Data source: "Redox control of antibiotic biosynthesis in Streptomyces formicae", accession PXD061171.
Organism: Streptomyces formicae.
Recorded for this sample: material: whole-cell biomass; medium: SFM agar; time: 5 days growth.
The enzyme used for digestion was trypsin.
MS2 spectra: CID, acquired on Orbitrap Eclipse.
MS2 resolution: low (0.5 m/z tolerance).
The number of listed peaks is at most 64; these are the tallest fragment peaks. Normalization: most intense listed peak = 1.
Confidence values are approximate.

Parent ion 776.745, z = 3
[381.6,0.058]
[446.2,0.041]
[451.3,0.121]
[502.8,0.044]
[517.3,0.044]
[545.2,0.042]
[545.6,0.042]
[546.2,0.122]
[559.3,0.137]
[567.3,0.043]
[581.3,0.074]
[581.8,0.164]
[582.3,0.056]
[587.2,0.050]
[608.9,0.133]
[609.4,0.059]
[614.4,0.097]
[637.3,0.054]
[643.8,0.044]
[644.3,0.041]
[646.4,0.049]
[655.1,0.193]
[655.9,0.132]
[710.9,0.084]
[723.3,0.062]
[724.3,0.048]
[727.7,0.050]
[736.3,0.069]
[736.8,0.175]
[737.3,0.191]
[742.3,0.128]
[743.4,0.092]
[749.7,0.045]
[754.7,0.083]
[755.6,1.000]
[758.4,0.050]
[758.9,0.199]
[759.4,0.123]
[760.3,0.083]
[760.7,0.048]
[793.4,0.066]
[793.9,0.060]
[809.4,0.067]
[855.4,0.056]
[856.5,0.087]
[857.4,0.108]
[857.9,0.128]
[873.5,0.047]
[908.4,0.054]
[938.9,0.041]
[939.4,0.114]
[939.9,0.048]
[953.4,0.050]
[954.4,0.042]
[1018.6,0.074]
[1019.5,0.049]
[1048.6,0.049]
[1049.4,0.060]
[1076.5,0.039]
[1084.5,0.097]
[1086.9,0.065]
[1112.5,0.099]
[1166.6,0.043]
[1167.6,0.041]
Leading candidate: (tmtpro)-RDADELLVGM(ox)VYEAIASR (0.90)
Molecular formula: C94[13C]7H167N25[15N]2O33S
Calculated mass: 2327.2116 Da
Matched intensity: 11%
Protein: UDP-N-acetylglucosamine--N-acetylmuramyl-(pentapeptide) pyrophosphoryl-undecaprenol N-acetylglucosamine transferase (murG, A0A291Q647)
Precursor neutral mass: 2327.213 Da
Peak labels:
[381.6,0.058] none
[446.2,0.041] none
[451.3,0.121] none
[502.8,0.044] none
[517.3,0.044] y5
[545.2,0.042] none
[545.6,0.042] none
[546.2,0.122] none
[559.3,0.137] b2-NH3 or b7(2+)
[567.3,0.043] none
[581.3,0.074] none
[581.8,0.164] none
[582.3,0.056] none
[587.2,0.050] none
[608.9,0.133] b8(2+)
[609.4,0.059] none
[614.4,0.097] none
[637.3,0.054] none
[643.8,0.044] none
[644.3,0.041] none
[646.4,0.049] y6
[655.1,0.193] none
[655.9,0.132] none
[710.9,0.084] none
[723.3,0.062] none
[724.3,0.048] none
[727.7,0.050] none
[736.3,0.069] none
[736.8,0.175] none
[737.3,0.191] none
[742.3,0.128] none
[743.4,0.092] none
[749.7,0.045] none
[754.7,0.083] none
[755.6,1.000] none
[758.4,0.050] none
[758.9,0.199] none
[759.4,0.123] none
[760.3,0.083] none
[760.7,0.048] none
[793.4,0.066] none
[793.9,0.060] none
[809.4,0.067] y7
[855.4,0.056] none
[856.5,0.087] none
[857.4,0.108] none
[857.9,0.128] none
[873.5,0.047] b5-H2O
[908.4,0.054] y8
[938.9,0.041] none
[939.4,0.114] none
[939.9,0.048] none
[953.4,0.050] none
[954.4,0.042] none
[1018.6,0.074] none
[1019.5,0.049] none
[1048.6,0.049] none
[1049.4,0.060] none
[1076.5,0.039] none
[1084.5,0.097] none
[1086.9,0.065] none
[1112.5,0.099] y10
[1166.6,0.043] none
[1167.6,0.041] none